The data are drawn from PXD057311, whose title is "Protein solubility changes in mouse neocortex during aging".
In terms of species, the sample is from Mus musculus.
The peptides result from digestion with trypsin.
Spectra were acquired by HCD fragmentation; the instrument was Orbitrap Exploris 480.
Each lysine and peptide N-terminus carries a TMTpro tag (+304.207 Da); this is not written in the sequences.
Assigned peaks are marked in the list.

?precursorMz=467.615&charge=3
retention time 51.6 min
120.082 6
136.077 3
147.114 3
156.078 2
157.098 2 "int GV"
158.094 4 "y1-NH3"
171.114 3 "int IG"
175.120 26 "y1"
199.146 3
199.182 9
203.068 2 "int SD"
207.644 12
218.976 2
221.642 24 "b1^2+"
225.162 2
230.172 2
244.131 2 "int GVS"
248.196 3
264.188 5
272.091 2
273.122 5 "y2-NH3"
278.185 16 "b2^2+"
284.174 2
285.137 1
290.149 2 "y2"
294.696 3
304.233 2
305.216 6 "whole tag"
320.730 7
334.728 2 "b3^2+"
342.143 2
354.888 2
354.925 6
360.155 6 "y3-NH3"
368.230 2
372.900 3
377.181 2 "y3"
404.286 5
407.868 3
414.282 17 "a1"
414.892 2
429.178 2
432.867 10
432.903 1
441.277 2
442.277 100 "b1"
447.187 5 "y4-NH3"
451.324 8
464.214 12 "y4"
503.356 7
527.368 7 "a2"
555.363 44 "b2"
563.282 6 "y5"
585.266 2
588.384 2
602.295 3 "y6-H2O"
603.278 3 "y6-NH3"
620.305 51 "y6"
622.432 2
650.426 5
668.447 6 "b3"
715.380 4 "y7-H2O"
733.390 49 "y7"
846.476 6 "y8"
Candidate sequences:
1. HLIIGVSSDR (prob. 0.99)
Calculated mass: 1399.8108 Da
Matched intensity: 76%
Backbone bonds with an ion: 9 of 9
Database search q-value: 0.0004
Taxon: Mus musculus
Measured neutral mass: 1399.823 Da